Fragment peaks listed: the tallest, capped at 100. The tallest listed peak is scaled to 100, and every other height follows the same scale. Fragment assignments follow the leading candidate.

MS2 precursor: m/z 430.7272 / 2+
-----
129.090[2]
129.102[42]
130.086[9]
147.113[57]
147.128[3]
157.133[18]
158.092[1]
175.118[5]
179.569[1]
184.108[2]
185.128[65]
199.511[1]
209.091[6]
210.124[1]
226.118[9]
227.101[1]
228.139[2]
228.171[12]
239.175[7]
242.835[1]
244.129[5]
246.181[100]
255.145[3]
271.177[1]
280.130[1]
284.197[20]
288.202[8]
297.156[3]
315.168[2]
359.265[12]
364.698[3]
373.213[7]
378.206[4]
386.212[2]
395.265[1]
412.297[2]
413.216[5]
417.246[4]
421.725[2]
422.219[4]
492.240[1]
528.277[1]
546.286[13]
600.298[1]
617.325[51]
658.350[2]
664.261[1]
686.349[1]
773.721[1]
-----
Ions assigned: 175.118 is y1; 288.202 is y2; 417.246 is y3; 546.286 is y4; 617.325 is y5; 373.213 is y6++; 244.129 is b2; 315.168 is b3; 686.349 is b6; 158.092 is y1-NH3; 271.177 is y2-NH3; 528.277 is y4-H2O; 600.298 is y5-NH3; 364.698 is y6-NH3++; 226.118 is b2-H2O; 227.101 is b2-NH3; 297.156 is b3-H2O; 421.725 is p-H2O++; 422.219 is p-NH3++
Interpretation: DKAEELR, 50%; or DKAEEIR, 50%
I/L variants: identical fragment masses.
Precursor neutral mass: 859.440 Da

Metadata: Organism of origin: Akkermansia muciniphila ATCC BAA-835. Digested with trypsin. Instrument: Orbitrap Exploris 480 (fragmentation by HCD).